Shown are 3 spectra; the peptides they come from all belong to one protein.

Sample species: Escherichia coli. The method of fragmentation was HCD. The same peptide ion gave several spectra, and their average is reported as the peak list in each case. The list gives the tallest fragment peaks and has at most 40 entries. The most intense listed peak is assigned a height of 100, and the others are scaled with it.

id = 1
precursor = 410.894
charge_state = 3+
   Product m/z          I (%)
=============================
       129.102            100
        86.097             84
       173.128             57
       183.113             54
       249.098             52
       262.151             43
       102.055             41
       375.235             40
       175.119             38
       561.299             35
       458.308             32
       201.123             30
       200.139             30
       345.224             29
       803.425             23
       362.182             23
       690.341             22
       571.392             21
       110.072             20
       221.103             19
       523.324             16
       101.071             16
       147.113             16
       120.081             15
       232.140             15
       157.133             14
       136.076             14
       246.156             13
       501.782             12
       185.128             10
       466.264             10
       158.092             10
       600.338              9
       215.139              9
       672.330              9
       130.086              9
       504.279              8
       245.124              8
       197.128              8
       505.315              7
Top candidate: EVAKIEGEISR
Probability correct: 99%
Annotated peaks: 175.119 y1, 262.151 y2, 375.235 y3, 504.279 y4, 561.299 y5, 690.341 y6, 803.425 y7, 466.264 y8²⁺, 501.782 y9²⁺, 158.092 y1-NH3, 245.124 y2-NH3, 672.330 y6-H2O, 523.324 b5-H2O, 102.055 a1, 201.123 a2, 200.139 int. AK, 86.097 imm(L/I)

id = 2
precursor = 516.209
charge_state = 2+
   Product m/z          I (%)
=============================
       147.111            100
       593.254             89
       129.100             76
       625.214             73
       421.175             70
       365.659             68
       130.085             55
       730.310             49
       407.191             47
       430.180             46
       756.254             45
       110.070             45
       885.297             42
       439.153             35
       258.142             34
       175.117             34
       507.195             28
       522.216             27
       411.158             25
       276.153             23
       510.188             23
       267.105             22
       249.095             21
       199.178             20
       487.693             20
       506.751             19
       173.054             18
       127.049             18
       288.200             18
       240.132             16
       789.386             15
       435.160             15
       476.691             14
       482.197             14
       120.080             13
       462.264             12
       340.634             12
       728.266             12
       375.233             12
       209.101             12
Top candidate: GDEHADMEK
Probability correct: 99%
Annotated peaks: 147.111 y1, 276.153 y2, 407.191 y3, 522.216 y4, 593.254 y5, 730.310 y6, 365.659 y6²⁺, 430.180 y7²⁺, 487.693 y8²⁺, 173.054 b2, 439.153 b4, 510.188 b5, 625.214 b6, 756.254 b7, 885.297 b8, 129.100 y1-H2O, 130.085 y1-NH3, 258.142 y2-H2O, 421.175 y7-H2O²⁺, 411.158 a4, 482.197 a5, 728.266 a7, 507.195 parent-H2O²⁺, 209.101 int. HA, 249.095 int. EH-H2O, 267.105 int. EH, 110.070 imm(H)

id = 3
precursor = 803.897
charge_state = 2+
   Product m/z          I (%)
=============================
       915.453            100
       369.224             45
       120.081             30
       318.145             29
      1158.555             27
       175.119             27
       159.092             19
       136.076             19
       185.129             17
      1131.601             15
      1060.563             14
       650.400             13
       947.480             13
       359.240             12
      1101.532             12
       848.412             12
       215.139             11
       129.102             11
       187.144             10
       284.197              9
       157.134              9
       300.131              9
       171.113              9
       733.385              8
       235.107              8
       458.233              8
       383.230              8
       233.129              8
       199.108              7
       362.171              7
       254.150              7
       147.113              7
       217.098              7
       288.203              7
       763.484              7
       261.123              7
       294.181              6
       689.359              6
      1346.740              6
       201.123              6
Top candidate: FSTLGWPENTDALR
Probability correct: 99%
Annotated peaks: 175.119 y1, 288.203 y2, 359.240 y3, 689.359 y6, 915.453 y8, 458.233 y8²⁺, 1101.532 y9, 1158.555 y10, 235.107 b2, 217.098 b2-H2O, 318.145 b3-H2O, 157.134 int. AL-CO, 171.113 int. LG, 185.129 int. AL, 187.144 int. TL-CO, 215.139 int. TL, 120.081 imm(F), 159.092 imm(W)

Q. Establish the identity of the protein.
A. Valine--tRNA ligase (valS, P07118).

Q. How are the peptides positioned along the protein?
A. GDEHADMEK (263-271), FSTLGWPENTDALR (484-497), EVAKIEGEISR (895-905).

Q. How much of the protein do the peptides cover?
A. 34 of the 951 residues, or 4%.